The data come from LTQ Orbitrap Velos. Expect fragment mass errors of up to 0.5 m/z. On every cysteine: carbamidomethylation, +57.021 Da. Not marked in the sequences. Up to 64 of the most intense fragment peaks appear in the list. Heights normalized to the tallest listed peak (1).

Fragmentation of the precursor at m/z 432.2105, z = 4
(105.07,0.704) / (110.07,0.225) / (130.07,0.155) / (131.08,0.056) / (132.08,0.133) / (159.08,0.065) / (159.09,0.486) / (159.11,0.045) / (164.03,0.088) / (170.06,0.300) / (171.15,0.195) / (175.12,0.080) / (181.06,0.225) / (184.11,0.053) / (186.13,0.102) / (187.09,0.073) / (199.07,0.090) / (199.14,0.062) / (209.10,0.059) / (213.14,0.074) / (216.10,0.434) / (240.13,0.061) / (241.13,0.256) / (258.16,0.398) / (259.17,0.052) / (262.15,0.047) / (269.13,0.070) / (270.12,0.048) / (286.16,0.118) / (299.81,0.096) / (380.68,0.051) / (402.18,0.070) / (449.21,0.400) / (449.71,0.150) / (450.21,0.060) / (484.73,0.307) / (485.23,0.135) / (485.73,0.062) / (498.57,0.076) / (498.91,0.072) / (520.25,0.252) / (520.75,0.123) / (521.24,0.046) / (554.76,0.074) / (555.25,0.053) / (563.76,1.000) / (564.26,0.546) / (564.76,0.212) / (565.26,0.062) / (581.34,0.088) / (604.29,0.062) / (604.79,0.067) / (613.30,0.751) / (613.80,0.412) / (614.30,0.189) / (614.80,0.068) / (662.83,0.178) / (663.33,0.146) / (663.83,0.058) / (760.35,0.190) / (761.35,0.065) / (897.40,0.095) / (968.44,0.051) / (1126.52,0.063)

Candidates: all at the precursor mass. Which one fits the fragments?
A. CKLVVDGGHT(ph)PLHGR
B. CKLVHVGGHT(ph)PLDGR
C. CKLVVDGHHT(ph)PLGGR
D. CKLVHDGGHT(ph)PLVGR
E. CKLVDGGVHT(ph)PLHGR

Answer: A
Matched b and y ion counts: 12 for A, 6 for B, 8 for C, 6 for D and 10 for E.

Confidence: probable, 90%
Matched peaks:
110.07 imm(H)
175.12 y1
299.81 y7³⁺
380.68 y6²⁺
402.18 b3
449.21 y7²⁺
554.76 y10-H2O²⁺
563.76 y10²⁺
604.29 y11-H2O²⁺
613.30 y11²⁺
662.83 y12²⁺
760.35 y6
761.35 y6+i
897.40 y7
1126.52 y10